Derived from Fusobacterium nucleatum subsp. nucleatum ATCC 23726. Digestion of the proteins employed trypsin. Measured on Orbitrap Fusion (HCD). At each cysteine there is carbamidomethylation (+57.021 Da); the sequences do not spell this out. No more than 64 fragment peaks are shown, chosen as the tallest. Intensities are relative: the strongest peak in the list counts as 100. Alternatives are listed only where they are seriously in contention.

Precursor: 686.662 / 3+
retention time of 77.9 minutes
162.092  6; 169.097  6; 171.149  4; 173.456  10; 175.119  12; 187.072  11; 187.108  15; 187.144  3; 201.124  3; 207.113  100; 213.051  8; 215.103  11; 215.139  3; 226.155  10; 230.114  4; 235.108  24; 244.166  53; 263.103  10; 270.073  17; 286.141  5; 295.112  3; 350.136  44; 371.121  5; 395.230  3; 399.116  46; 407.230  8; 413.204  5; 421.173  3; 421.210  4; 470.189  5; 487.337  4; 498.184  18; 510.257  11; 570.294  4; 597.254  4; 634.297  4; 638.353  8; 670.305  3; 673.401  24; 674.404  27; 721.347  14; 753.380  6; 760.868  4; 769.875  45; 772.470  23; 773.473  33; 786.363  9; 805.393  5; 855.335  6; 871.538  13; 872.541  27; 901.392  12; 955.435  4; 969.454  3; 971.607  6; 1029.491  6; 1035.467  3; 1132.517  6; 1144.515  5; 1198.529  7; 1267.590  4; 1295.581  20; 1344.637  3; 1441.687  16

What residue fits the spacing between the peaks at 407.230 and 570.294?
The difference is 163.064, which corresponds to tyrosine (Y), residue mass 163.063.

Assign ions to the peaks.
244.166 [y2 +PK], 407.230 [y3 +Y], 570.294 [y4 +Y], 786.363 [y6 +SE], 901.392 [y7 +N(+0.98)], 1144.515 [y9 +DK], 1344.637 [y11 +SI], 1441.687 [y12 +P], 721.347 [y12++], 769.875 [y13++ +P], 805.393 [y14++ +A], 235.108 [b2 +SF], 350.136 [b3 +D], 1029.491 [b10], 226.155 [y2-H2O], 760.868 [y13-H2O++], 207.113 [a2], 169.097 [int(AP)], 187.108 [int(DV-CO)], 201.124 [int(SI)], 215.103 [int(DV)], 263.103 [int(FD)], 286.141 [int(DVA)], 395.230 [int(PPSI)], 413.204 [int(PSID)], 510.257 [int(PPSID)], 638.353 [int(PPSIDK)]

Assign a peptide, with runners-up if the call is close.
* SFDVAPPSIDKN(+0.98)SEYYPK (prob. 99%)